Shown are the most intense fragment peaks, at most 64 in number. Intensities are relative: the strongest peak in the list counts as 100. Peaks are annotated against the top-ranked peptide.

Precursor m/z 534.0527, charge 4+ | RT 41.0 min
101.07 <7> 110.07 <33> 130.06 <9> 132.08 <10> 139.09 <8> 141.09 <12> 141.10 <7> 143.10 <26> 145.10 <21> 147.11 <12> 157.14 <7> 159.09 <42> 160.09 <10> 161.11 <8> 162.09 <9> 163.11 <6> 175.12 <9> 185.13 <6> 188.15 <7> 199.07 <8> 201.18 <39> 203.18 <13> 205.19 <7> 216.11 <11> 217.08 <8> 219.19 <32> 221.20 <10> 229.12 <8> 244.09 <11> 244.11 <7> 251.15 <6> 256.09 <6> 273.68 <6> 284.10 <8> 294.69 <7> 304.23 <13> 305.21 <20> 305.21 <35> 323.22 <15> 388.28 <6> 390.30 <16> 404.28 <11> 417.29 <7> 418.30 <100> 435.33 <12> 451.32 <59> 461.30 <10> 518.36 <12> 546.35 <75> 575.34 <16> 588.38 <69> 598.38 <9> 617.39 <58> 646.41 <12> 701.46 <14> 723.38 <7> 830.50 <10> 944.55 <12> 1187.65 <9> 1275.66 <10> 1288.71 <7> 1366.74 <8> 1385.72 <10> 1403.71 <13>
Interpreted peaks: 451.32 y1 +K(+304.21) | 588.38 y2 +H | 294.69 y2^2+ | 701.46 y3 +L | 830.50 y4 +E | 944.55 y5 +N | 1187.65 y7 +GW | 1288.71 y8 +T | 1403.71 y9 +D | 418.30 b1 +(+304.21)-L | 546.35 b2 +Q | 617.39 b3 +A | 1385.72 y9-H2O | 390.30 a1 | 518.36 a2 | 185.13 internal AL | 199.07 internal DT-H2O | 217.08 internal DT | 244.09 internal NE | 244.11 internal GW | 251.15 internal LH | 101.07 imm Q | 110.07 imm H | 159.09 imm W | 305.21 intact tag
Possible peptides:
- (+304.21)-LQALDTGWNELHK(+304.21) - 99%
Chemical formula: C82[13C]14H153N25[15N]2O27
Monoisotopic mass: 2132.1840 Da
Mass error: -1.1 ppm
Matched intensity: 58%
Bonds covered: 11 of 12
Taxon: Mus musculus
Observed mass: 2132.182 Da

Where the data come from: Organism: Mus musculus. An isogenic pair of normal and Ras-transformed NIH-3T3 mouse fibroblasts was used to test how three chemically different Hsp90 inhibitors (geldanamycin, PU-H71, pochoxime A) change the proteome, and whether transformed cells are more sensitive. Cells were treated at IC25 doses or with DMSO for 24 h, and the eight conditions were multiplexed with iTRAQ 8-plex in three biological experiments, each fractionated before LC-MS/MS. Cell pellets after 24 h inhibitor or DMSO treatment; tryptic digestion, iTRAQ 8-plex labelling, peptide fractionation, LC-MS/MS on TripleTOF 5600, quantification with ProteinPilot. Conditions of this sample: material: cultured fibroblast cells; time: 24 h treatment; medium: DMEM with 10% fetal bovine serum; mixed in run: normal NIH-3T3 and Ras-transformed NIH-3T3 cells treated with vehicle (DMSO), geldanamycin, PU-H71 or pochoxime A. Protein digestion was performed with trypsin. Spectra were acquired on TripleTOF 5600.